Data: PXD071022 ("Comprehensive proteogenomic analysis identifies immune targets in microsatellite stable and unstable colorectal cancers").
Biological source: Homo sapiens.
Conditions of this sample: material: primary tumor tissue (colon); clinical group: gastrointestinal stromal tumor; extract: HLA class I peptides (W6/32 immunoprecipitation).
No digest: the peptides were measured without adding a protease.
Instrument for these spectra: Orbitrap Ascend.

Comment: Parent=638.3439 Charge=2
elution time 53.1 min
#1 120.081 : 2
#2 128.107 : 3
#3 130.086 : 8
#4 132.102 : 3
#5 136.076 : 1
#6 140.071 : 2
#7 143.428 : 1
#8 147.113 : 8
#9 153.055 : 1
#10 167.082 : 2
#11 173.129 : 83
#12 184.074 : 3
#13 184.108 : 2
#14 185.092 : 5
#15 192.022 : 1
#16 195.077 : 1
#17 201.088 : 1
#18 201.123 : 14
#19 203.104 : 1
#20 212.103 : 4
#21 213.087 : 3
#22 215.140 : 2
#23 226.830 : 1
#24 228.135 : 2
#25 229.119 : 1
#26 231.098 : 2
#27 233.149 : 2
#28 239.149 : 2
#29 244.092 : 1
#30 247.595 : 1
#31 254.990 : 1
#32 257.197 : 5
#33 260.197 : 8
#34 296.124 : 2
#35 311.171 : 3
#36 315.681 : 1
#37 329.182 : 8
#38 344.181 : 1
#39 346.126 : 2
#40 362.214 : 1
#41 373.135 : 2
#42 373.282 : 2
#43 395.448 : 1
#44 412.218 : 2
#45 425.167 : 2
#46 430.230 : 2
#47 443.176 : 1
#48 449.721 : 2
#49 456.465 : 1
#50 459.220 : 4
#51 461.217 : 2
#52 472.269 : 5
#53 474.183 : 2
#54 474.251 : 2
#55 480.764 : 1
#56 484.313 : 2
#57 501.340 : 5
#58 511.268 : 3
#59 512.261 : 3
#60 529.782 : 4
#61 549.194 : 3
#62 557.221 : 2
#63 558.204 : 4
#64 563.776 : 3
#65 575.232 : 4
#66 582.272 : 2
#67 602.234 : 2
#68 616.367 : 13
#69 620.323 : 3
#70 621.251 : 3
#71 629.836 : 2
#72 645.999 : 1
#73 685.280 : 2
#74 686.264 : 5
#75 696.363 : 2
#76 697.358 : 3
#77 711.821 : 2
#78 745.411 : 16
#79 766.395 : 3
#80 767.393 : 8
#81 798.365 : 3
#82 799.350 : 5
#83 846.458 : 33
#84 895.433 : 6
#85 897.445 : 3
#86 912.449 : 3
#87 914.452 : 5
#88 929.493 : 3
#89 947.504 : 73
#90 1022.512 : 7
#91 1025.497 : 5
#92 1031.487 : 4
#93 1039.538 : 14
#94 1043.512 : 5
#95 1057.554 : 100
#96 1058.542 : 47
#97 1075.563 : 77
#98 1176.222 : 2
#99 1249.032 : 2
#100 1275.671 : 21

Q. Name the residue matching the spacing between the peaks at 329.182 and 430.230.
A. The spacing comes out at 101.048. That corresponds to threonine (T), residue mass 101.048.

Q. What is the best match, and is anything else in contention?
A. TVQTTEDQILK
Confidence: 99%

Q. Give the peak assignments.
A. y9-H2O+ (1057.554), a2+ (173.129), y9+ (1075.563), y8+ (947.504), y9-NH3+ (1058.542), y7+ (846.458), y6+ (745.411), b2+ (201.123), y5+ (616.367), y1+ (147.113), b3+ (329.182), y2+ (260.197), y1-NH3+ (130.086), y4+ (501.340), int. TT-H2O (185.092), int. TE-H2O (213.087), y8-H2O+ (929.493), b3-H2O+ (311.171), y4-NH3+ (484.313), int. VQ (228.135), int. EDQ (373.135), precursor-NH3++ (629.836), int. TEDQ (474.183), int. TED (346.126), b4+ (430.230), b4-H2O+ (412.218), y3+ (373.282), int. TE (231.098), int. DQ (244.092), int. TT (203.104)

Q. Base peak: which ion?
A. Assignment for m/z 1057.554: y9-H2O+, i.e. the last 9 residues (QTTEDQILK), charge 1+ after loss of water.

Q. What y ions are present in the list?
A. y1, y2, y3, y4, y5, y6, y7, y8 and y9.